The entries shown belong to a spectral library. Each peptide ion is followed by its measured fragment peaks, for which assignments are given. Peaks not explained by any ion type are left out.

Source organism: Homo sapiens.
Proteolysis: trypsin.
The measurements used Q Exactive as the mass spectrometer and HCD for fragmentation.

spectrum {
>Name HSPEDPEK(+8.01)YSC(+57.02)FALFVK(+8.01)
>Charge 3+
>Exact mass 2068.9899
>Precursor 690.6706
1278.674[34] = y10 / 1142.575[139] = y9 /
979.514[114] = y8 / 923.446[42] = y15++ /
892.473[42] = y7 / 792.314[96] = b7 /
774.303[63] = b7-H2O / 752.896[89] = y12++ /
732.449[53] = y6 / 639.847[32] = y10++ /
585.383[44] = y5 / 566.218[260] = b5 /
548.209[232] = b5-H2O / 514.345[57] = y4 /
466.171[63] = SC(+57.02)FA internal / 451.192[31] = b4 /
429.162[81] = SPED internal / 401.263[148] = y3 /
395.138[36] = SC(+57.02)F internal / 379.142[60] = C(+57.02)FA internal /
363.208[88] = PEK(+8.01) internal / 345.198[32] = PEK(+8.01)-H2O internal /
342.129[188] = PED internal / 332.197[42] = FAL internal /
314.134[33] = SPE internal / 261.159[35] = LF internal /
254.195[182] = y2 / 248.070[47] = SC(+57.02) internal /
236.185[37] = y2-H2O / 227.102[155] = PE internal /
225.098[852] = b2 / 199.108[102] = PE-CO internal /
197.103[198] = a2 / 185.092[44] = SP internal /
157.097[19] = SP-CO internal / 155.127[358] = y1 /
137.116[740] = y1-H2O / 136.076[222] = imm(Y) /
133.043[42] = imm(C(cam)) / 120.081[471] = imm(F) /
110.071[1000] = imm(H) / 102.055[37] = imm(E)
}
Estimated confidence: 99%

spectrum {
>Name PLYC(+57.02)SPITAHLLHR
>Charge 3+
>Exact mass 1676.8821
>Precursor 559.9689
1144.647[176] = y10 / 1057.624[312] = y9 /
847.488[313] = y7 / 746.441[166] = y6 /
734.371[72] = y12++ / 675.406[256] = y5 /
652.846[57] = y11++ / 621.269[64] = b5 /
572.830[122] = y10++ / 538.346[189] = y4 /
529.314[189] = y9++ / 425.261[222] = y3 /
338.206[74] = y5++ / 324.102[37] = YC(+57.02) internal /
312.178[115] = y2 / 277.154[36] = LY internal /
251.150[57] = HL internal / 249.161[110] = LY-CO internal /
215.139[101] = IT internal / 211.144[422] = b2 /
197.128[76] = IT-H2O internal / 185.092[64] = SP internal /
183.149[1000] = a2 / 175.119[378] = y1 /
136.075[961] = imm(Y) / 133.043[55] = imm(C(cam)) /
110.071[373] = imm(H)
}
Estimated confidence: 99%

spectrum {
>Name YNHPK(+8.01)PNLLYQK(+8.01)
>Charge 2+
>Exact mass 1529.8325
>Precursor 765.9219
1248.656[74] = b10 / 1116.674[359] = y9 /
1099.638[59] = y9-NH3 / 1019.621[82] = y8 /
883.512[252] = y7 / 757.412[80] = precursor-NH3++ /
671.430[144] = PK(+8.01)PNLL internal / 627.367[65] = y10++ /
601.331[46] = PNLLY internal / 559.332[68] = y4 /
486.757[45] = b8++ / 446.248[165] = y3 /
438.269[78] = PNLL internal / 415.172[438] = b3 /
398.148[118] = b3-NH3 / 397.161[234] = b3-H2O /
387.178[51] = a3 / 371.227[73] = HPK(+8.01) internal /
325.187[153] = PNL internal / 292.128[81] = YQ internal /
283.185[142] = y2 / 278.114[45] = b2 /
266.158[264] = y2-NH3 / 265.175[172] = y2-H2O /
252.107[46] = NH internal / 235.119[242] = HP internal /
234.169[158] = PK(+8.01) internal / 212.103[77] = PN internal /
207.123[45] = HP-CO internal / 155.127[193] = y1 /
137.116[320] = y1-H2O / 136.076[339] = imm(Y) /
110.072[1000] = imm(H) / 101.071[94] = imm(Q)
}
Estimated confidence: 99%